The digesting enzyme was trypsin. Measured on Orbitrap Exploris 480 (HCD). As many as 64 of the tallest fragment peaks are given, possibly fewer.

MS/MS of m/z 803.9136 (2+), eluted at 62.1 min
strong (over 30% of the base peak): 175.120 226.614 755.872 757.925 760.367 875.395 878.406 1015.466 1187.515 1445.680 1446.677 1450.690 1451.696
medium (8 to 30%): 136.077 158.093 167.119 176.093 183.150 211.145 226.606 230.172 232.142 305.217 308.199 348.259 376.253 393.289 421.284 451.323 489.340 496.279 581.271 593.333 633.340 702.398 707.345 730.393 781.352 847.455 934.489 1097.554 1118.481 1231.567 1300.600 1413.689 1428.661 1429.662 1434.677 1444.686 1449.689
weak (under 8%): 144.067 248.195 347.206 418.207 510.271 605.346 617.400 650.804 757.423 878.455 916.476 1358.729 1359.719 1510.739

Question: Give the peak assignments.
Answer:
y(1)+: 175.120
y(3)+: 347.206
y(4)+: 510.271
y(6)+: 760.367
y(7)+: 875.395
y(10)+: 1118.481
y(11)+: 1231.567
b(1)+: 376.253
b(2)+: 489.340
b(4)+: 617.400
b(6)+: 847.455
b(7)+: 934.489
b(8)+: 1097.554
y(1)-NH3+: 158.093
b(7)-H2O+: 916.476
a(1)+: 348.259
imm(Y): 136.077
whole tag: 305.217

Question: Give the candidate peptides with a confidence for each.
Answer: [TMTpro]-ALGADDSYYTAR (0.99)

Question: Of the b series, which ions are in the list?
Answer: b1, b2, b4, b6, b7 and b8.

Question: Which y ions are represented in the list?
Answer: y1, y3, y4, y6, y7, y10 and y11.